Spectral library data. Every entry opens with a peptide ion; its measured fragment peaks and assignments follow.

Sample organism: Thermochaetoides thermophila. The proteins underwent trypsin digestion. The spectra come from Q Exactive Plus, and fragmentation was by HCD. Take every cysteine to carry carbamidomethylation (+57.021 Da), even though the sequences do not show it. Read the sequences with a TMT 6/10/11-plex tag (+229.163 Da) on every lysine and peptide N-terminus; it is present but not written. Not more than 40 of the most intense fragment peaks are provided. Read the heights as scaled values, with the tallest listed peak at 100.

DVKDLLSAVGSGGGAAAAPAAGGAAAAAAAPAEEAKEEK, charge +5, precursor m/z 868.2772
169.097 24 internal-AP
173.465 24
230.169 30 cleaved tag
240.133 19 internal-AAP
248.180 25
304.160 13
354.176 15 internal-PAAGG
376.275 28 y1
425.213 22 internal-PAAGGA
442.321 12
496.250 17
650.898 23 b8(2+)
700.432 42 b9(2+)
728.940 16 b10(2+)
744.917 91 y9(2+)
772.459 12 b11(2+)
779.425 12
780.438 50 y10(2+)
803.930 12
804.437 15
815.956 53 y11(2+)
851.474 53 y12(2+)
857.989 57 b14(2+)
876.466 12
886.992 54 y13(2+)
892.496 13
893.508 60 b15(2+)
922.512 45 y14(2+)
929.025 71 b16(2+)
958.029 25 y15(2+)
964.546 66 b17(2+)
999.546 12
1000.063 100 b18(2+)
1013.020 12
1022.069 13
1050.568 13 y18(2+)
1061.046 27
1061.544 40
1170.131 31 y21(2+)
1488.826 22 y9
Probability correct: 0.99

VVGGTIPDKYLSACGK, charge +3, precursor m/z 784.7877
110.071 10
173.462 12
173.472 12
186.087 17
230.170 82 cleaved tag
248.180 31
301.243 24 a1
329.238 47 b1
376.275 32 y1
428.306 23 b2
433.296 22 y2
485.325 10 b3
546.380 12
593.327 19 y3
643.391 15 b5
643.434 27
663.413 14 b9(2+)
664.363 15 y4
692.903 89 y8(2+)
714.470 13
744.943 29 b10(2+)
751.395 39 y5
756.481 40 b6
778.790 17 parent-H2O(3+)
798.943 66 y10(2+)
801.486 21 b11(2+)
845.004 15 b12(2+)
864.480 21 y6
934.521 9 y13(2+)
963.030 38 y14(2+)
968.559 46 b8
990.117 19
998.553 10
1012.565 63 y15(2+)
1027.543 13 y7
1033.641 12
1062.101 25
1090.106 12
1097.618 28
1098.117 100
Probability correct: 0.99

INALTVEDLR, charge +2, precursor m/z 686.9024
173.464 6
175.119 16 y1
230.170 20 cleaved tag
248.180 8
271.176 6 y2-NH3
284.160 5
288.202 100 y2
315.259 9 a1
343.253 11 b1
376.275 5
457.296 8 b2
528.333 12 b3
571.787 5
572.289 5
585.784 5
586.286 5
635.319 5
641.418 14 b4
669.829 5
670.333 6
670.592 5
670.839 9
677.896 4 parent-H2O(2+)
678.395 6 parent-NH3(2+)
719.462 6
735.855 7
742.466 14 b5
792.407 8
823.522 4 b6-H2O
841.533 7 b6
845.471 5 y7
916.509 5 y8
970.579 7 b7
1030.549 23 y9
1085.602 69 b8
1143.635 6
1214.672 6
1215.671 17
1217.681 16
1218.680 21
Probability correct: 0.99

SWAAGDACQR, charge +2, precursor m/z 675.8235
133.043 7 imm(C(cam))
173.463 6
175.119 21 y1
230.170 46 cleaved tag
269.124 5
286.150 10 y2-NH3
289.207 10 a1
301.243 7
317.201 27 b1
329.238 24
429.154 7
442.321 20
446.181 7 y3-NH3
475.285 11 a2
503.281 19 b2
534.244 100 y4
543.369 10
574.318 28 b3
630.319 7
645.355 22 b4
658.397 22
666.819 16 parent-H2O(2+)
667.317 17 parent-NH3(2+)
702.378 9 b5
706.292 13 y6
777.330 22 y7
817.403 95 b6
848.367 30 y8
888.441 27 b7
1020.477 6 a8
1034.446 31 y9
1048.471 14 b8
1121.477 26
1176.519 8 b9
1178.504 7
1192.513 8
1193.514 35
1194.518 38
1195.524 63
1196.523 77
Probability correct: 0.99

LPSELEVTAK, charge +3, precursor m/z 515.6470
102.055 9 imm(E)
110.071 6
145.097 3
173.128 3 internal-VT-CO
173.471 3
183.112 4 internal-VT-H2O
201.123 8 internal-VT
230.170 13 cleaved tag
243.133 7 internal-EL
248.180 3
274.683 3 y3(2+)
292.689 4
312.154 3
315.258 3 a1
319.688 4
343.253 20 b1
376.275 54 y1
385.235 4
446.309 3
447.312 75 y2
509.328 5 b3-H2O
513.359 4
527.338 7 b3
530.349 3 y3-H2O
547.356 3
548.359 96 y3
616.885 7
628.385 7 a4
647.428 28 y4
655.377 4
656.380 100 b4
738.429 6
741.470 5 a5
758.460 6 y5-H2O
769.464 48 b5
776.470 9 y5
870.512 9 a6
897.506 3
898.507 77 b6
997.575 5 b7
Probability correct: 0.99